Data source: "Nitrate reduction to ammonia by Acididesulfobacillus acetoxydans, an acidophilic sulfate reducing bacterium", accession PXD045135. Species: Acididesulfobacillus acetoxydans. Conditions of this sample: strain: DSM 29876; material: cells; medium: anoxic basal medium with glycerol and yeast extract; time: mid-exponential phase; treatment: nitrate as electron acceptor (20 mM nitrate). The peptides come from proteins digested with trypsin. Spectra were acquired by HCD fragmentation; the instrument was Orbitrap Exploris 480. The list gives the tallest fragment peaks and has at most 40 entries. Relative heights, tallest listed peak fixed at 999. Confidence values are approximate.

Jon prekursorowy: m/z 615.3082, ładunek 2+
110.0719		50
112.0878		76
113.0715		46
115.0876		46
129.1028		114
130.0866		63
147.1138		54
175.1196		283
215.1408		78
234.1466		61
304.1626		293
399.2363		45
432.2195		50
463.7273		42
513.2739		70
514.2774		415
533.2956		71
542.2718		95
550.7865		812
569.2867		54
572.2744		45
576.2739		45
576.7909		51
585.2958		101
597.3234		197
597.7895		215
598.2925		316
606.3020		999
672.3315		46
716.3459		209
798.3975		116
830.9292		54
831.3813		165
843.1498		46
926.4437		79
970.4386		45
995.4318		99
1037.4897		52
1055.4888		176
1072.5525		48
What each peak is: 606.3020 -> p-H2O²⁺, 550.7865 -> y8²⁺, 304.1626 -> y2, 175.1196 -> y1, 716.3459 -> y5, 1055.4888 -> b8, 831.3813 -> y6, 798.3975 -> b6, 542.2718 -> y8-NH3²⁺, 926.4437 -> b7, 215.1408 -> a2, 112.0878 -> R-NH3 immonium, 569.2867 -> y4, 1037.4897 -> b8-H2O, 432.2195 -> y3, 110.0719 -> H immonium, 970.4386 -> y7-NH3, 399.2363 -> b3, 463.7273 -> b7²⁺
Top hit: EIRDFHQER
Assignment confidence: high
Elemental formula: C52H80N18O17 | Precursor error: +5.7 ppm | Explained intensity: 63% | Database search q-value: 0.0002 | Protein: Glutamate mutase epsilon subunit (glmE, A0A8S0VVH7) | Protein positions: 441-449 | Neutral mass: 1228.602 Da